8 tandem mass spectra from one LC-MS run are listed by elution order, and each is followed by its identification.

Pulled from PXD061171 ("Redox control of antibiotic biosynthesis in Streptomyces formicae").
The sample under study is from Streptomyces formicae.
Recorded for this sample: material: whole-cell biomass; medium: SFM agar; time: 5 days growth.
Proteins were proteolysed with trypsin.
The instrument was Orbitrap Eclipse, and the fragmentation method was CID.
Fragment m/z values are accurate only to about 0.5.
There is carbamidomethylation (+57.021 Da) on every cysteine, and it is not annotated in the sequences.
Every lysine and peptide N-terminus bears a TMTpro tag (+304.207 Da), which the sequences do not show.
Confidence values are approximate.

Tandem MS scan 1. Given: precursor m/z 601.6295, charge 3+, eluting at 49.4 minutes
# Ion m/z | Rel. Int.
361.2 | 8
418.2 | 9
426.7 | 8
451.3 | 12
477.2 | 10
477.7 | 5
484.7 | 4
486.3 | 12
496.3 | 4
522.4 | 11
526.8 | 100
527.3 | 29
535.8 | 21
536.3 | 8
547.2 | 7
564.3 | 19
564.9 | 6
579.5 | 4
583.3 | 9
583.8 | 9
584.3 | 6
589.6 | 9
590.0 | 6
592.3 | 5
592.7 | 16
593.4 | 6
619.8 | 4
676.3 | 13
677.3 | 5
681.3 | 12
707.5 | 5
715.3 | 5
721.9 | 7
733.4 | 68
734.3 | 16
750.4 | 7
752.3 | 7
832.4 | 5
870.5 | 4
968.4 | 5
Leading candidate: TEYTATVGEDAGER
Probability: 99%
Molecular formula: C69[13C]7H120N18[15N]2O30
Error: +0.7 ppm
Taxon: Streptomyces formicae
Order not fixed by the main ion series: T1-A5, D10-A11, E13-R14
Assignments: y3 (361.2), b6^2 (486.3), b7-H2O^2 (526.8), b7^2 (535.8), y5 (547.2), b8^2 (564.3), b9-H2O^2 (619.8), y6 (676.3), b11^2 (721.9), y7 (733.4), y7 iso1 (734.3), b12^2 (750.4), y8 (832.4), b5 (870.5)

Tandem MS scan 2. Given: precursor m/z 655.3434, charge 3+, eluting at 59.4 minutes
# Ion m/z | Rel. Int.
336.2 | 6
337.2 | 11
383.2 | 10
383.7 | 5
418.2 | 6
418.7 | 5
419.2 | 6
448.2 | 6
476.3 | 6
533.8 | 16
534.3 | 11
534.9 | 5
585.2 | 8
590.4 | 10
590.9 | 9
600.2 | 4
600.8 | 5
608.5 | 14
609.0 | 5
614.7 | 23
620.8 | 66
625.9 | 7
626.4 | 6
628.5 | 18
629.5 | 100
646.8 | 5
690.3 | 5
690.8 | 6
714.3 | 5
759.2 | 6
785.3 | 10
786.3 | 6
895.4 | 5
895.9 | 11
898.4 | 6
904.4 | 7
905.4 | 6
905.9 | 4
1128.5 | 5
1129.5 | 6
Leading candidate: LPLHADDLAEHSADR
Probability: 99%
Molecular formula: C78[13C]7H135N23[15N]2O28
Error: -0.0 ppm
Taxon: Streptomyces formicae
Order not fixed by the main ion series: P2-L3, S12-D14
Assignments: b4^2 (383.2), b1 (418.2), b5^2 (418.7), y4 (448.2), b6^2 (476.3), b7^2 (533.8), y5 (585.2), b8^2 (590.4), y11^2 (600.2), b9^2 (625.9), b3 (628.5), b10^2 (690.3), y6 (714.3), y7 (785.3), y7 iso1 (786.3), b14^2 (895.9), y8 (898.4), y10 (1128.5)

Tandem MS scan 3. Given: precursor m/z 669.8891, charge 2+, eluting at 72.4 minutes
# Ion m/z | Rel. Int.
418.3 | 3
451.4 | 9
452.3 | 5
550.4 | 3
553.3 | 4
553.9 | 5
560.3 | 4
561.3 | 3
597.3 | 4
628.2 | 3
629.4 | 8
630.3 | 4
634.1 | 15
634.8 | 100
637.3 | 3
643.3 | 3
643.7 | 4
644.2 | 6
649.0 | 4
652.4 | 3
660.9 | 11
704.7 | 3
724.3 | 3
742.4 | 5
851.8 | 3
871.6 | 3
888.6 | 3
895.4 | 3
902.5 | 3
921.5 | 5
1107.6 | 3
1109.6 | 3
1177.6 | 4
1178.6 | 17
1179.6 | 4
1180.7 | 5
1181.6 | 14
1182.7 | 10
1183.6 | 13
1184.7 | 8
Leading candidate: YELGQVLGR
Probability: 90%
Molecular formula: C54[13C]7H100N14[15N]2O17
Error: +0.6 ppm
Taxon: Streptomyces formicae
Order not fixed by the main ion series: G4-Q5, V6-L7, G8-R9
Assignments: b2 (597.3), y6 (629.4), y6 iso1 (630.3), parent-H2O^2 (660.9), y7 (742.4), y8 (871.6), b5 (895.4), b7 (1107.6)

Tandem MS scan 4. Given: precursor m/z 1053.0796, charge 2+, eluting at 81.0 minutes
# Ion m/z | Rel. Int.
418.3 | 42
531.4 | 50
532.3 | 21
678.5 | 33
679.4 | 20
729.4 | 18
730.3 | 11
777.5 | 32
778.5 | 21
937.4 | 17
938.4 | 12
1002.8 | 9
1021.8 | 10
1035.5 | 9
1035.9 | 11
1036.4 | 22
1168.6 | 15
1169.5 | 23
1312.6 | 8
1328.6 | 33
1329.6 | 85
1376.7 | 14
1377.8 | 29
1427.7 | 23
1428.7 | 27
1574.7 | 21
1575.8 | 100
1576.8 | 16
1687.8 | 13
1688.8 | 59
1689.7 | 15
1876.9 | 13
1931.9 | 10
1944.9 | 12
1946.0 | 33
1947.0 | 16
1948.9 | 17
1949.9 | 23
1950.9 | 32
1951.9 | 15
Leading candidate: LIFVCNPNNPTGTVVR
Probability: 90%
Molecular formula: C87[13C]7H154N24[15N]2O26S
Error: +1.1 ppm
Taxon: Streptomyces formicae
Order not fixed by the main ion series: N6-N9, P10-R16
Assignments: b1 (418.3), b2 or y5 (531.4), b3 (678.5), y7 (729.4), b4 (777.5), b4 iso1 (778.5), b5 (937.4), b5 iso1 (938.4), y10-H2O (1036.4), y11 (1168.6), y12 (1328.6), b9 (1376.7), y13 (1427.7), y14 (1574.7), y15 (1687.8)

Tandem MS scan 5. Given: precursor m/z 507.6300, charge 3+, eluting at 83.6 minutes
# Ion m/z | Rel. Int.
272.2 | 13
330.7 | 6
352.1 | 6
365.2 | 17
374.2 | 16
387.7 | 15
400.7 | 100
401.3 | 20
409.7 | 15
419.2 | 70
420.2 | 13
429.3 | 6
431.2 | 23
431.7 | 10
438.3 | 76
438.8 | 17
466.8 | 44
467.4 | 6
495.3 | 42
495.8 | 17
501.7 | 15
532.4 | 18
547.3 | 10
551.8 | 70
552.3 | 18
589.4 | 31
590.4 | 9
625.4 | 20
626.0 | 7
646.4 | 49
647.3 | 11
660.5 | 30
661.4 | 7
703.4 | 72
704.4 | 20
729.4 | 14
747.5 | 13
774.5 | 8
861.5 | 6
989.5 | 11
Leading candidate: ELLSAGGGIFPR
Probability: 99%
Molecular formula: C63[13C]7H114N16[15N]2O19
Error: -0.1 ppm
Taxon: Streptomyces formicae
Order not fixed by the main ion series: E1-L2, P11-R12
Assignments: y2 (272.2), b3^2 (330.7), y7^2 (352.1), b4^2 (374.2), y8^2 (387.7), y3-H2O (401.3), b5^2 (409.7), y3 (419.2), y3 iso1 (420.2), b6-H2O^2 (429.3), y9^2 (431.2), b6^2 (438.3), b7^2 (466.8), b8^2 (495.3), parent-H2O^3 (501.7), y4 (532.4), b2 (547.3), b9^2 (551.8), y5 (589.4), y5 iso1 (590.4), b10^2 (625.4), y6 (646.4), y6 iso1 (647.3), b3 (660.5), b3 iso1 (661.4), y7 (703.4), y7 iso1 (704.4), b4-H2O (729.4), b4 (747.5), y8 (774.5), y9 (861.5), b8 (989.5)

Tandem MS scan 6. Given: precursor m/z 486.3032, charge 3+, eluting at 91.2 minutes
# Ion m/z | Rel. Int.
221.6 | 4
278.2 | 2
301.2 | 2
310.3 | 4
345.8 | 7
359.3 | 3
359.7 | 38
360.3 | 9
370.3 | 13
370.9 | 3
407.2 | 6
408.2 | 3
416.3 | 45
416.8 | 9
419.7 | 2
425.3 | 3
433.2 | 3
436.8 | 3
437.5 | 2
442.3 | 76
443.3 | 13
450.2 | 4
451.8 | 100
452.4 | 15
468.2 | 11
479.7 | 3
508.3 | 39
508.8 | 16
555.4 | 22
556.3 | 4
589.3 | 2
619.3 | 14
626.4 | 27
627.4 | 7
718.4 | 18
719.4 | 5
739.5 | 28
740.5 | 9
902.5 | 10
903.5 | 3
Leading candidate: QWVLALPAVR
Probability: 99%
Molecular formula: C63[13C]7H114N16[15N]2O15
Error: -0.6 ppm
Taxon: Streptomyces formicae
Order not fixed by the main ion series: P7-R10
Assignments: y4^2 (221.6), y5^2 (278.2), b3^2 (359.7), y7^2 (370.3), b4^2 (416.3), y8^2 (419.7), y4-NH3 (425.3), b1 (433.2), y4 (442.3), y4 iso1 (443.3), b5^2 (451.8), b6^2 (508.3), y5 (555.4), y5 iso1 (556.3), b2 (619.3), y6 (626.4), y6 iso1 (627.4), b3 (718.4), b3 iso1 (719.4), y7 (739.5), y7 iso1 (740.5), b5 (902.5), b5 iso1 (903.5)

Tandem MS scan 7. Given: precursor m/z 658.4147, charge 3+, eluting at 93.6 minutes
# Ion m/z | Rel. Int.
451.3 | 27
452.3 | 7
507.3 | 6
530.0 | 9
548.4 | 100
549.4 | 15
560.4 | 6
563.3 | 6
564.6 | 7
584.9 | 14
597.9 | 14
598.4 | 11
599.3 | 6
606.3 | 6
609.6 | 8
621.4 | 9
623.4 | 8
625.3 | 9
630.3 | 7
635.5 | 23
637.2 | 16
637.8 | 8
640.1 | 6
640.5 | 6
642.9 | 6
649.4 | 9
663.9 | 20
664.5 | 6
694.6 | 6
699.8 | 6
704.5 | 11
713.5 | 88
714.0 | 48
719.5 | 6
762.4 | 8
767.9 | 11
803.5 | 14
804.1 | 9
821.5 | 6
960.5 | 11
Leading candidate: LLSDGGLPIVGVPK
Probability: 90%
Molecular formula: C79[13C]14H159N17[15N]4O24
Error: +0.2 ppm
Taxon: Streptomyces formicae
Order not fixed by the main ion series: L1-L7, P8-I9
Assignments: y1 (451.3), y1 iso1 (452.3), y7^2 (507.3), y2 (548.4), y2 iso1 (549.4), b10^2 (635.5), b11^2 (663.9), y4 (704.5), b12^2 (713.5), b13^2 or a5 (762.4), y5 (803.5), b7 (960.5)

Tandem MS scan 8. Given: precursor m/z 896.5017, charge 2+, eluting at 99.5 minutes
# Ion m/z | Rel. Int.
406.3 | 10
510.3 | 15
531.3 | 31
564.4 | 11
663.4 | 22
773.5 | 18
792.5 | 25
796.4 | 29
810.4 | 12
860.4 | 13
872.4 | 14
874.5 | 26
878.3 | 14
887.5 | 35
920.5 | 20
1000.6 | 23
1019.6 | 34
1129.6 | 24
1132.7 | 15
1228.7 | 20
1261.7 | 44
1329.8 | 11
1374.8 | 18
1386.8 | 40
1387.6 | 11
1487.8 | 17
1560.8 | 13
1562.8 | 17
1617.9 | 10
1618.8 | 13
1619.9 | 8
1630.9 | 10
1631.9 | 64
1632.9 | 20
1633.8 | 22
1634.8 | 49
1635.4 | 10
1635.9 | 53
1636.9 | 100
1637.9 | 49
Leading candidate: TGTVEQVLELWGR
Probability: 99%
Molecular formula: C74[13C]7H131N19[15N]2O24
Error: +2.1 ppm
Taxon: Streptomyces formicae
Order not fixed by the main ion series: none
Assignments: b1 (406.3), y4 (531.3), b3 (564.4), b4 (663.4), y6 (773.5), b5 (792.5), y7 (872.4), parent-H2O^2 (887.5), b6 (920.5), y8 (1000.6), b7 (1019.6), y9 (1129.6), b8 (1132.7), y10 (1228.7), b9 (1261.7), y11 (1329.8), b10 (1374.8), y12 (1386.8), y12 iso1 (1387.6), b11 (1560.8), b12 (1617.9)